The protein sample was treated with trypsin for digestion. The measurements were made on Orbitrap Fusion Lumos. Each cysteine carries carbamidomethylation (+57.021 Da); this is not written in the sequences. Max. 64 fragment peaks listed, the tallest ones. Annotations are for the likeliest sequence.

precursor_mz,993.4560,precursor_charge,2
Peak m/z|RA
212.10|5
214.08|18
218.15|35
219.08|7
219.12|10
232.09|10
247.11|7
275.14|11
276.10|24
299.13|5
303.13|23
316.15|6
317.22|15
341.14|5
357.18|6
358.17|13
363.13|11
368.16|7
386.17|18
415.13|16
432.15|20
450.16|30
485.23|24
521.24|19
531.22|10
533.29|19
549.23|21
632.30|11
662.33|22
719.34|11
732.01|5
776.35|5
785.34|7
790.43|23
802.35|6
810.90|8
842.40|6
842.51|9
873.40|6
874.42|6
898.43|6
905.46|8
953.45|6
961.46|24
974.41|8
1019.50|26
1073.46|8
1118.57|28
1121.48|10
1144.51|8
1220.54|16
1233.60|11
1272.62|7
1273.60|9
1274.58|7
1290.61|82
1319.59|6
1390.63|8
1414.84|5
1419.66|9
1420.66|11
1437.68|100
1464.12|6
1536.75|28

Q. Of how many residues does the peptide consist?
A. 19 residues long.

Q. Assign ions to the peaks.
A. b3-18 (214.08), y2 (218.15), int. AM(+15.99) (219.08), int. M(+15.99)V-28 (219.12), b3 (232.09), int. M(+15.99)V (247.11), a4 (275.14), int. GAM(+15.99) (276.10), b4 (303.13), int. SEV (316.15), y3 (317.22), int. NDK (358.17), int. SGAM(+15.99) (363.13), b5-64 (386.17), b5-18 (432.15), b5 (450.16), b6-64 (485.23), a6 (521.24), b6-18 (531.22), y5 (533.29), b6 (549.23), b7-64 (632.30), y6 (662.33), y13^2+ (719.34), y7 (790.43), y15^2+ (842.40), y8 (905.46), prec-64^2+ (961.46), y9 (1019.50), y10 (1118.57), y11 (1233.60), y12-17 (1273.60), y12 (1290.61), y13-18 (1419.66), y13-17 (1420.66), y13 (1437.68), y14 (1536.75)

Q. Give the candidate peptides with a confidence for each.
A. SSGAM(+15.99)VFGDVNDKESEVAK
Estimated confidence: 99%
Other contenders: -

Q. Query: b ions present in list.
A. b3, b4, b5 and b6.

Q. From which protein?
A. 4Fe-4S ferredoxin, iron-sulfur binding domain protein (Fjoh_1635, A5FJF2), residues 972 to 990.

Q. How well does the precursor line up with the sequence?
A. The calculated m/z comes out at 993.4597, for an error of -3.7 ppm.

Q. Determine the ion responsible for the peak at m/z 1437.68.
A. The ion observed at m/z 1437.68 is y13. It represents the last 13 residues (FGDVNDKESEVAK), charge 1+.